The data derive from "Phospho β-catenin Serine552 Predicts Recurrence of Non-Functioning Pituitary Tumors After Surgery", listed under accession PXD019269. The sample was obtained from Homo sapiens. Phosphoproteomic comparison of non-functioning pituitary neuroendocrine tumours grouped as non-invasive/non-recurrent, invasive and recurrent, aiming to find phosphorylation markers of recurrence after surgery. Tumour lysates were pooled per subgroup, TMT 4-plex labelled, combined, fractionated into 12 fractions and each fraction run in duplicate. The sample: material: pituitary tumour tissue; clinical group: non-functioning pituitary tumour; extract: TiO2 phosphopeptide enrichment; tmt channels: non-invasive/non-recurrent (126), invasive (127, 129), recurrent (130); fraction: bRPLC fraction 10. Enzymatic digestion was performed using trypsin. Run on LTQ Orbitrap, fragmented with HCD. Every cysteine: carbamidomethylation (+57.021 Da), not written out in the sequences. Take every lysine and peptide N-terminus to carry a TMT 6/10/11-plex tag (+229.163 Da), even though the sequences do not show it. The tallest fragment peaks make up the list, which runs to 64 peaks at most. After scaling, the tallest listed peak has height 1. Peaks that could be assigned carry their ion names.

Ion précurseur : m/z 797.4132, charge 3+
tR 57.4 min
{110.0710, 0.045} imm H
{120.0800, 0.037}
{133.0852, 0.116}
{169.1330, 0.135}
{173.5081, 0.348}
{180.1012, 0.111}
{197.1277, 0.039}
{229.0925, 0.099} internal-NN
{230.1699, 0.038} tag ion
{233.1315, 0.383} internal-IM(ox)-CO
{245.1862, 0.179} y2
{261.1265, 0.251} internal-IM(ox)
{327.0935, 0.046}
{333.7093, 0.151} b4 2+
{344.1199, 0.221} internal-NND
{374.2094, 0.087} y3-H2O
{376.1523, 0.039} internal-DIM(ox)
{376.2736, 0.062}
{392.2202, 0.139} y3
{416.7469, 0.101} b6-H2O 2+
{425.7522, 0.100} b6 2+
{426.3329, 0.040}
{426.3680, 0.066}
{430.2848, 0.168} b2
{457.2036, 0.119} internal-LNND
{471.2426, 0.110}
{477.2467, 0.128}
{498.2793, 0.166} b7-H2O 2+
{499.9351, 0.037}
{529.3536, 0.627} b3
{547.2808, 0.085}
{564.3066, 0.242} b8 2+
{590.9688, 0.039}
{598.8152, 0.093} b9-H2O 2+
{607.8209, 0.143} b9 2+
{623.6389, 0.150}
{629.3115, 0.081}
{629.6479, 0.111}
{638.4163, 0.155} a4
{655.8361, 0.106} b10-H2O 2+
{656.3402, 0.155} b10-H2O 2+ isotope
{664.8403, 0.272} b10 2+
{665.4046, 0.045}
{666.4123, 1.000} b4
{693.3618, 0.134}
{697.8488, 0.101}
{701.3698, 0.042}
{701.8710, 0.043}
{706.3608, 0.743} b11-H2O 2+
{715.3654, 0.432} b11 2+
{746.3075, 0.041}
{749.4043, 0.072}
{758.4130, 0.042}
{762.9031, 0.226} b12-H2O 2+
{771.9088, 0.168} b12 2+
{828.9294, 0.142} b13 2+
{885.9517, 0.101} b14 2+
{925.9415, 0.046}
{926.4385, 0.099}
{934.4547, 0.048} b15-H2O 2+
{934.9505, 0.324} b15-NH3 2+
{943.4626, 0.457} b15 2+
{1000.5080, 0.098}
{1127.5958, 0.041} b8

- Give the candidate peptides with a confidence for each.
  {"SIVHPSYNSNTLNNDIM(ox)LI": "confident"}

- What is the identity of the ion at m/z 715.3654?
  The ion b11 2+ gives the peak at m/z 715.3654; it corresponds to the first 11 residues (SIVHPSYNSNT), charge 2+.

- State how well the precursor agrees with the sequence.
  m/z calculated: 797.4123. Resulting error: +1.1 ppm.

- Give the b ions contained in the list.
  b2, b3, b4, b6, b8, b9, b10, b11, b12, b13, b14 and b15.